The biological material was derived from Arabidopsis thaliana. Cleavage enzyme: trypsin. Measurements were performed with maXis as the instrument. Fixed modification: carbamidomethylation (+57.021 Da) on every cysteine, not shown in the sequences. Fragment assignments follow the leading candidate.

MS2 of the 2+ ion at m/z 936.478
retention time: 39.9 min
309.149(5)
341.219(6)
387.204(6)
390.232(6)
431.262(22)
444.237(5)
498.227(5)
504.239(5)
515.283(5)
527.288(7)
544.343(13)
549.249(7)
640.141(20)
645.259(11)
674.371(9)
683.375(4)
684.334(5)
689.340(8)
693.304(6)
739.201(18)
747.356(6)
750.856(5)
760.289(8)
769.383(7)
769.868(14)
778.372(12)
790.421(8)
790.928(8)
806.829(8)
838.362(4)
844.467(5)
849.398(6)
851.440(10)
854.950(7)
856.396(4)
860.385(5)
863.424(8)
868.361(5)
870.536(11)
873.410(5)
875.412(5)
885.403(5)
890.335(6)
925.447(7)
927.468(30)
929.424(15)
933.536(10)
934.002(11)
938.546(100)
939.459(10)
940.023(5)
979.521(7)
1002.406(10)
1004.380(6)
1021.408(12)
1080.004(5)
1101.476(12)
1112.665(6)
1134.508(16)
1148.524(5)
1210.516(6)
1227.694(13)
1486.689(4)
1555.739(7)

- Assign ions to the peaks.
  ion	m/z
int. IVQ	341.219
y4+	431.262
y5+	544.343
b5+	645.259
y12-NH3++	674.371
b6+	760.289
y14++	790.421
y14++ 13C	790.928
y15++	854.950
b15++	863.424
y8+	870.536
precursor-H2O++	927.468
b8+	1002.406
b9+	1101.476
y10+	1112.665
y11+	1227.694

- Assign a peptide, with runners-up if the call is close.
  YESQHDEIVQVIGNLK (almost certain, 99%)

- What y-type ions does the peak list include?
  y4, y5, y8, y10, y11, y14 and y15.

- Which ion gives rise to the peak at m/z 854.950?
  m/z 854.950 is due to y15++, that is, the last 15 residues (ESQHDEIVQVIGNLK), charge 2+.